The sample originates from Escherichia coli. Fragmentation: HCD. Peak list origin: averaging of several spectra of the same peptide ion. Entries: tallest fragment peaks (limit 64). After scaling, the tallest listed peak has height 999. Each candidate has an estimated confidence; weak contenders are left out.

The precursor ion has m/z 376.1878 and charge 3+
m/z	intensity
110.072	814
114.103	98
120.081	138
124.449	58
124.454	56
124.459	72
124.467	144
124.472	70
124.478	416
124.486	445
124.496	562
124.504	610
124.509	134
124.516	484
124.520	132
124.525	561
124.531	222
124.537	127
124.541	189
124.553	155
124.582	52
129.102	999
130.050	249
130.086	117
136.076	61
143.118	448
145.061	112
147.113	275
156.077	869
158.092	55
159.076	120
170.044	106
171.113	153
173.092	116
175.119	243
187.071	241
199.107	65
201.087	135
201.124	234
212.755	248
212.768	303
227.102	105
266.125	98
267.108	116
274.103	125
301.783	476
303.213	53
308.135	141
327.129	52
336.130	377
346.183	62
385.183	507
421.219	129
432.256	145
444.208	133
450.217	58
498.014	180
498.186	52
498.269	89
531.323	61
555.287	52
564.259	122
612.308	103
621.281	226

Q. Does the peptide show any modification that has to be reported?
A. No modifications to list.

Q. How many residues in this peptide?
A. Number of residues: 12.

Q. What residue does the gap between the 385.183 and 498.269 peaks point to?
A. The gap comes to 113.086. The residue that fits is leucine or isoleucine (L/I), residue mass 113.084.

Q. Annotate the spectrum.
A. y1 at 156.077, immonium H at 110.072, y3 at 385.183, a2 at 143.118, b2 at 171.113, b5 at 444.208, int(SGE) at 274.103, y2-NH3 at 267.108, y6 at 612.308, y2-H2O at 266.125, y4 at 498.269, y5 at 555.287

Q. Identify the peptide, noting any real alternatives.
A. VASGEAGGITQH 99%

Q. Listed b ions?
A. b2 and b5.

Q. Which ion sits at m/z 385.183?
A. The peak at m/z 385.183 is the ion y3, which here means the last 3 residues (TQH), charge 1+.